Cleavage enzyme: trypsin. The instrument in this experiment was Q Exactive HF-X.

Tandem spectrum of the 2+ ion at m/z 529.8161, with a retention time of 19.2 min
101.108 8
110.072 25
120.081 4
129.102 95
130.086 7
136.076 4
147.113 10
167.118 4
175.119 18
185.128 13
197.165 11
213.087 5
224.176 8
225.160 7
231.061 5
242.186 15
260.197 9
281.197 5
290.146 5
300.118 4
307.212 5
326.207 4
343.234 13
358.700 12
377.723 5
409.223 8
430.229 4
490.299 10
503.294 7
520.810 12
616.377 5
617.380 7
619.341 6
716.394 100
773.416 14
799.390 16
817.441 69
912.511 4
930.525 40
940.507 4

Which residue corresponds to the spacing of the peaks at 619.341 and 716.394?
Peak-to-peak difference 97.053; matches proline (P), residue mass 97.053.

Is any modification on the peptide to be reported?
The answer is no.

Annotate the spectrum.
{"y1": 175.119, "y4": 490.299, "y5": 619.341, "y6": 716.394, "y6(2+)": 358.700, "y7": 817.441, "y7(2+)": 409.223, "y8": 930.525, "b2": 242.186, "b3": 343.234, "y8-H2O": 912.511, "b2-H2O": 224.176, "b2-NH3": 225.160, "b3-NH3": 326.207, "a1": 101.108, "prec-H2O(2+)": 520.810}

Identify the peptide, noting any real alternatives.
KLTPETLTR
Match confidence: 99%
Alternative assignments: nothing close